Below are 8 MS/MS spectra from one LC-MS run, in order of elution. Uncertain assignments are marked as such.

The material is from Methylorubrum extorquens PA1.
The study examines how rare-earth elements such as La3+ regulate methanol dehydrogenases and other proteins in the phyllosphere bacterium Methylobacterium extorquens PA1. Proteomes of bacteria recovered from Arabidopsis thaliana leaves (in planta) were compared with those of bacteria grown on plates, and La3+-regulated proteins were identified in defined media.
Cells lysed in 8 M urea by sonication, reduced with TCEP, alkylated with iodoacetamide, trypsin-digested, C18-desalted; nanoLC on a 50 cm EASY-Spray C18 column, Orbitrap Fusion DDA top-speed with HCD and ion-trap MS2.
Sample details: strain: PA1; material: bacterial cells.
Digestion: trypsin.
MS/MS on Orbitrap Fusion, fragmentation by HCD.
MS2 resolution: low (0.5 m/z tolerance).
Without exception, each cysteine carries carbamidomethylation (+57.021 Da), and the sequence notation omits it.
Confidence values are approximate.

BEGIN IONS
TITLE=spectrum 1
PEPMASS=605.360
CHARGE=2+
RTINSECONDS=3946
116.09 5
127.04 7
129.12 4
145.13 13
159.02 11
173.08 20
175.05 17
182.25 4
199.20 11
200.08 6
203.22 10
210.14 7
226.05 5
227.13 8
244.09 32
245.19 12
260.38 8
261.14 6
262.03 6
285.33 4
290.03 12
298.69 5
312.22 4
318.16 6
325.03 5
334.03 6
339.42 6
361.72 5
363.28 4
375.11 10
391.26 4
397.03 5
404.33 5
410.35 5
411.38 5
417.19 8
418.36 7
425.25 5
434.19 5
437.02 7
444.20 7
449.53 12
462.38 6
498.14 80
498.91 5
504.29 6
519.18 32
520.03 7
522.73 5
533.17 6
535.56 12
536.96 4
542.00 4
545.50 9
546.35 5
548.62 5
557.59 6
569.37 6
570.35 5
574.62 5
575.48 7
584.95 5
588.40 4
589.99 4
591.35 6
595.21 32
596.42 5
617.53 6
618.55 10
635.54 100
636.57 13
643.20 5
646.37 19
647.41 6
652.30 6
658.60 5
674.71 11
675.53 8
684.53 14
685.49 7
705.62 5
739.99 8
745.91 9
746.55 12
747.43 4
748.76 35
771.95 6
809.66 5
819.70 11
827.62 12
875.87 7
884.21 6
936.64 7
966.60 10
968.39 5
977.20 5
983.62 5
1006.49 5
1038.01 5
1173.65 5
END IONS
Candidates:
* TAAFALPILHR 0.99
Assigned peaks: y1 at 175.05, y2 at 312.22, y3 at 425.25, y5 at 635.54, y6 at 748.76, y6^2+ at 375.11, y7 at 819.70, y8 at 966.60, y9^2+ at 519.18, b2 at 173.08, b3 at 244.09, b4 at 391.26, b5 at 462.38, b3-18 at 226.05, b5-18 at 444.20, a2 at 145.13, a4 at 363.28, y5 iso1 at 636.57

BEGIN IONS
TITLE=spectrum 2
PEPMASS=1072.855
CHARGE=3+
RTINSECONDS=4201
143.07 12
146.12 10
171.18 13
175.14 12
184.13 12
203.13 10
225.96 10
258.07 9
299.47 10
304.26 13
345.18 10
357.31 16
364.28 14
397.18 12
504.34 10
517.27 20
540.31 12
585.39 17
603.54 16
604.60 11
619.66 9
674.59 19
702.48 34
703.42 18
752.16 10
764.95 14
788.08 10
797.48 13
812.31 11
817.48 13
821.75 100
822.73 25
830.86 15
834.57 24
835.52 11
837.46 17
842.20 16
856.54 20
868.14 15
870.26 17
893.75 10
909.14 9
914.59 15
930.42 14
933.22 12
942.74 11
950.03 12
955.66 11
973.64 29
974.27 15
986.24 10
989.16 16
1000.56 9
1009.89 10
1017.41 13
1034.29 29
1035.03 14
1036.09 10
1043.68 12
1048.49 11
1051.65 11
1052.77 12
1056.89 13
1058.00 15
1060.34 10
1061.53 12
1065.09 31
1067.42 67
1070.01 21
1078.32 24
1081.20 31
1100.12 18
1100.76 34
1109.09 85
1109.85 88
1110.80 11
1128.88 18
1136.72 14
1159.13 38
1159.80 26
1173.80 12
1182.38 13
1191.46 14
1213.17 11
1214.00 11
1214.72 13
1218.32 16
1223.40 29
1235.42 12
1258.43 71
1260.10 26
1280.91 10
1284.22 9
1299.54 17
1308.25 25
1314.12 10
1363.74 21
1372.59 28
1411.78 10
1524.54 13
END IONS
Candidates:
* VASSEEVAQVGTISANGDKEIGEMIAHAM[Oxidation]QK 0.50
* VASSEEVAQVGTISANGDKEIGEM[Oxidation]IAHAMQK 0.40
Same sequence; the site is what is uncertain.
Assigned peaks, taking the likeliest candidate: y15^2+ at 837.46, y18^2+ at 973.64, y21^2+ at 1109.09, b2 at 171.18, b3 at 258.07, b4 at 345.18, b7 at 702.48, b10 at 1000.56, b21^2+ at 1043.68, b23^2+ at 1136.72, a2 at 143.07, y24^2+ or b25^2+ at 1258.43, b7 iso1 at 703.42

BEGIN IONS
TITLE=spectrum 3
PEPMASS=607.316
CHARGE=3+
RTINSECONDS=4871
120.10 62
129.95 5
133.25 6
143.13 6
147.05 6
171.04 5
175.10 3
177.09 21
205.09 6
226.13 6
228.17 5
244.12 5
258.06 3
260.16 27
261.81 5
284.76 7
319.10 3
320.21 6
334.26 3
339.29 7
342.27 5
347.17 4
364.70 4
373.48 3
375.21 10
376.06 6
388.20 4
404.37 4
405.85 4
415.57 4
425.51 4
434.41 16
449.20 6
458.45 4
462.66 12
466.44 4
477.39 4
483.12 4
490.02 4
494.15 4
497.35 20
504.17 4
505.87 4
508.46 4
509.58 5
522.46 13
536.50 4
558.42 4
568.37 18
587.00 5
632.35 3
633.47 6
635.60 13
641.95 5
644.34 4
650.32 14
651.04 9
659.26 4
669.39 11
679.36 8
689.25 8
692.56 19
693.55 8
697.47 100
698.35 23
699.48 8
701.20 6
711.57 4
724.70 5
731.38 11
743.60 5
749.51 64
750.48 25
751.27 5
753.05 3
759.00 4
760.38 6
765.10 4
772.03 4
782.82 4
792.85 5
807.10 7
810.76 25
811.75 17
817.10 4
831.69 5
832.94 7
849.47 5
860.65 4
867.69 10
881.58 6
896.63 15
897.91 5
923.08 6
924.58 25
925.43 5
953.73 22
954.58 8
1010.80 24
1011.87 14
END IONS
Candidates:
* RPGADAEIGGFGGLFDLK 0.99
Assigned peaks: y4 at 522.46, y5 at 635.60, y6 at 692.56, y7 at 749.51, y8 at 896.63, y9 at 953.73, y9^2+ at 477.39, y10 at 1010.80, y10^2+ at 505.87, b5 at 497.35, b6 at 568.37, b7 at 697.47, b9 at 867.69, b9^2+ at 434.41, b10 at 924.58, b14^2+ at 650.32, b7-18 at 679.36, F immonium at 120.10, y6 iso1 at 693.55, b7 iso1 at 698.35, y7 iso1 at 750.48, b10 iso1 at 925.43, y9 iso1 at 954.58, y10 iso1 at 1011.87

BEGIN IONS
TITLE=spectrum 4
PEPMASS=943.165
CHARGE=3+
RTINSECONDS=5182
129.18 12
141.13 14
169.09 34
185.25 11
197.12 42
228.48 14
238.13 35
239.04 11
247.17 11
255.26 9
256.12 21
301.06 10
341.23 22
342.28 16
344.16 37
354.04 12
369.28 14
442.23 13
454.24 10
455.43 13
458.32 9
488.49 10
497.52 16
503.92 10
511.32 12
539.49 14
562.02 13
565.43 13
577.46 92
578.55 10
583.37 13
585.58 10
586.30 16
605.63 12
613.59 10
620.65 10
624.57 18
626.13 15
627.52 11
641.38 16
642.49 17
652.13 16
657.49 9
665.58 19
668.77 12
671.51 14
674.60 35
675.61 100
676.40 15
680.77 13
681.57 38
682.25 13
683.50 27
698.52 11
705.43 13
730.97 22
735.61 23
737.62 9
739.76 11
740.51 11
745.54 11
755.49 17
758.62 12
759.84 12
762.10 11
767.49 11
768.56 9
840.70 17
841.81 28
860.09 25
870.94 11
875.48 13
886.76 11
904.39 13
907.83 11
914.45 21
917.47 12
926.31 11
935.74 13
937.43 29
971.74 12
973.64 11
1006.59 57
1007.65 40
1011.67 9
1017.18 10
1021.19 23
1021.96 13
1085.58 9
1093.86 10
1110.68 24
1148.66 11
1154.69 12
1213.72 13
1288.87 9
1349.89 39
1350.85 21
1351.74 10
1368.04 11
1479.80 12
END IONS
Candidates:
* VKVQTDAATPVPSAIPVFPAANWYER 0.90
Assigned peaks: y8 at 1006.59, y8^2+ at 503.92, y9^2+ at 577.46, y11 at 1349.89, y11^2+ at 675.61, b6 at 671.51, b9 at 914.45, b10 at 1011.67, b11 at 1110.68, b14^2+ at 683.50, b14-18^2+ at 674.60, b4^2+ or b2 at 228.48, b4 or y7^2+ at 455.43, y5 or y13^2+ at 767.49, parent-18^3+ at 937.43, y8 iso1 at 1007.65, y11 iso1 at 1350.85

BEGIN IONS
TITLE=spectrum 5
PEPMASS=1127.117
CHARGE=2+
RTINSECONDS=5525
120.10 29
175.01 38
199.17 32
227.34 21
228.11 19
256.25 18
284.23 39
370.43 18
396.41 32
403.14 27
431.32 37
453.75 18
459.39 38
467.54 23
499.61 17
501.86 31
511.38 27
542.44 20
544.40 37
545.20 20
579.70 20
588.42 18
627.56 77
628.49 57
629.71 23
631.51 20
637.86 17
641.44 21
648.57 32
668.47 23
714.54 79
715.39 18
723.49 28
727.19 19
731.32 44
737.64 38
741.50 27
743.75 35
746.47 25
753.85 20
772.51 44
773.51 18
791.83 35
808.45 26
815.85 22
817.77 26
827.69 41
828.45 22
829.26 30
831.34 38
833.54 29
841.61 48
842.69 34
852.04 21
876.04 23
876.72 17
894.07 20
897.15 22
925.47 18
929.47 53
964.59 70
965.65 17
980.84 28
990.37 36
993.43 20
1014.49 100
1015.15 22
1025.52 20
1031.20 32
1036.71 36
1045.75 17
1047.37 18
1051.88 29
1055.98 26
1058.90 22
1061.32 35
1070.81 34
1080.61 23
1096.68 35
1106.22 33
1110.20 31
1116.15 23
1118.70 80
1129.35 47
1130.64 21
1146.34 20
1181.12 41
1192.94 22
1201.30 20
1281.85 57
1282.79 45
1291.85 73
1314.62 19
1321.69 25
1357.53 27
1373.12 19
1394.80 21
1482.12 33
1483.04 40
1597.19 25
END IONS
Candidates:
* ILGLFLDSITTDHISPAGNIR 0.99
Assigned peaks: y1 at 175.01, y4 at 459.39, y6 at 627.56, y7 at 714.54, y8 at 827.69, y9 at 964.59, y12 at 1281.85, y12^2+ at 641.44, y13 at 1394.80, y14 at 1482.12, y14^2+ at 741.50, y19^2+ at 1014.49, y20^2+ at 1070.81, b2 at 227.34, b3 at 284.23, b5 at 544.40, b7 at 772.51, b8-18 at 841.61, a2 at 199.17, a3 at 256.25, F immonium at 120.10, y7 iso1 at 715.39, b7 iso1 at 773.51, y9 iso1 at 965.65, y12 iso1 at 1282.79

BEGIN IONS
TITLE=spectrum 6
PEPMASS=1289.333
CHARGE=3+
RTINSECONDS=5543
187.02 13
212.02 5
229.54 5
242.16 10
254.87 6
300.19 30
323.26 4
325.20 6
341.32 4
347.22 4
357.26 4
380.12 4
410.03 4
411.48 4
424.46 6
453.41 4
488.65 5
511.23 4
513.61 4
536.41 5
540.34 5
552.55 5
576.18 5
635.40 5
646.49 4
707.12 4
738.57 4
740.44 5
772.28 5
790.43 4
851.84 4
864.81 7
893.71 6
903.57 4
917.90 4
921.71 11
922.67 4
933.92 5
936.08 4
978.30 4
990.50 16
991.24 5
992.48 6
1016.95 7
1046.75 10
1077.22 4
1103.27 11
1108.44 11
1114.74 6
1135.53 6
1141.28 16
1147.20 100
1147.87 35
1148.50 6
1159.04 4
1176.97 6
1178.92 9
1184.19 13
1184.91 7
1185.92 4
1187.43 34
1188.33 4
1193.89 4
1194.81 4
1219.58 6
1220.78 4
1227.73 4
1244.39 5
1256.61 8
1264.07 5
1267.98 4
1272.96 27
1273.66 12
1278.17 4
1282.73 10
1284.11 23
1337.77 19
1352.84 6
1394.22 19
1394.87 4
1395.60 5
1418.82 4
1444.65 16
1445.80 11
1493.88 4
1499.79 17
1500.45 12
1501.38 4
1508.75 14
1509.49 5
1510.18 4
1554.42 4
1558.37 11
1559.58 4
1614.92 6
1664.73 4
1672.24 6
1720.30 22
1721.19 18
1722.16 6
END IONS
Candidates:
* DALQPNLVQTLEGNPALIHGGPFANIAHGCNSVIATR 0.98
Assigned peaks: y3 at 347.22, y6 at 646.49, y18^2+ at 921.71, y20^2+ at 1046.75, y21^2+ at 1103.27, y23^2+ at 1187.43, y24^2+ at 1244.39, y25^2+ at 1272.96, y28^2+ at 1444.65, y29^2+ at 1508.75, y33^2+ at 1720.30, y33^3+ at 1147.20, b2 at 187.02, b3 at 300.19, b14 at 1493.88

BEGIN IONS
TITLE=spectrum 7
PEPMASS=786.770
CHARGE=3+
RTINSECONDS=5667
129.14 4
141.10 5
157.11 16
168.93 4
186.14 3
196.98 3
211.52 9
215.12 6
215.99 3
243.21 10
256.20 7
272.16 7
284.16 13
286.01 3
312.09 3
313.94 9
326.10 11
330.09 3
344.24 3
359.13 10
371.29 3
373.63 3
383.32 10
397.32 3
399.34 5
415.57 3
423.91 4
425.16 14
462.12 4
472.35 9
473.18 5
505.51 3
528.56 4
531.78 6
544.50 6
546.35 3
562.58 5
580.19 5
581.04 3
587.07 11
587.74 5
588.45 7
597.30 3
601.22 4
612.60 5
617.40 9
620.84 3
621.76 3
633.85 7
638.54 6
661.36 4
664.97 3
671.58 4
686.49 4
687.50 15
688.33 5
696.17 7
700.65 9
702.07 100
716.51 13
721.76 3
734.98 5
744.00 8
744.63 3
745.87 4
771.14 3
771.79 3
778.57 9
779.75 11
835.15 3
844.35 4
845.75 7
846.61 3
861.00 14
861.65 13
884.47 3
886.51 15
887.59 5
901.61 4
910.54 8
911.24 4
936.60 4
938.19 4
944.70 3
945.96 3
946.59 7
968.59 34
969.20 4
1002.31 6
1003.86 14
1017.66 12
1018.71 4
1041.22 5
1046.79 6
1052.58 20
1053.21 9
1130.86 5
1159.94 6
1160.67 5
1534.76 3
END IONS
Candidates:
* VGVPADVYAIDVLTTQIEQAKK 0.99
Assigned peaks: y6 at 716.51, y6^2+ at 359.13, y12^2+ at 687.50, y13^2+ at 744.00, y14^2+ at 779.75, y15^2+ at 861.00, y16^2+ at 910.54, y18^2+ at 1003.86, y19^3+ at 702.07, b2 at 157.11, b3 at 256.20, b7 at 638.54

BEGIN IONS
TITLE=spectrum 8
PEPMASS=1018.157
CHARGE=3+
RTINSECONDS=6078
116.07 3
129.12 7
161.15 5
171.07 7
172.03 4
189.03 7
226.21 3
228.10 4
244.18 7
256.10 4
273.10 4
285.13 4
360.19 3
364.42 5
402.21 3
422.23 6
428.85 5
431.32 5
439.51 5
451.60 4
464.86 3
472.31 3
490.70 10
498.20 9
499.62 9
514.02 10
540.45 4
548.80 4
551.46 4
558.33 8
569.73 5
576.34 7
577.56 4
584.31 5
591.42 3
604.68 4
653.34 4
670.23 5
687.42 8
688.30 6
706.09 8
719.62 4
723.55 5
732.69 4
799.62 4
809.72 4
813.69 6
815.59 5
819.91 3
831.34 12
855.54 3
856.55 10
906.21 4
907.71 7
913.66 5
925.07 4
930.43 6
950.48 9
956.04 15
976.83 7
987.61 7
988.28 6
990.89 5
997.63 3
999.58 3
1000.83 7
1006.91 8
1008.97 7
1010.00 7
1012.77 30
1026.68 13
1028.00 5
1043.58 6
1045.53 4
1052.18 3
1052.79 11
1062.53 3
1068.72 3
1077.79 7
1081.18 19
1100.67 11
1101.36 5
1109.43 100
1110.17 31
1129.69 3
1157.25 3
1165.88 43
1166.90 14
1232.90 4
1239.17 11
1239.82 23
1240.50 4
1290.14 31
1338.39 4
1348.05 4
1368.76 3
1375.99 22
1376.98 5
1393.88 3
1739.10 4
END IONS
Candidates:
* STNGDTFLGGEDFDNRVVEYLTAEFKK 0.99
Assigned peaks: y3 at 422.23, y4 at 551.46, y6 at 723.55, y8 at 999.58, y14^2+ at 856.55, y16^2+ at 987.61, y17^2+ at 1052.18, y21^2+ at 1239.17, y22^2+ at 1290.14, y24^2+ at 1375.99, b2 at 189.03, b4 at 360.19, b6 at 576.34, b10 at 950.48, b2-18 at 171.07, b3-18 at 285.13, b6-18 at 558.33, b11-17 at 1062.53, a2 at 161.15, y19^2+ or b20^2+ at 1109.43, y20^2+ or b21^2+ at 1165.88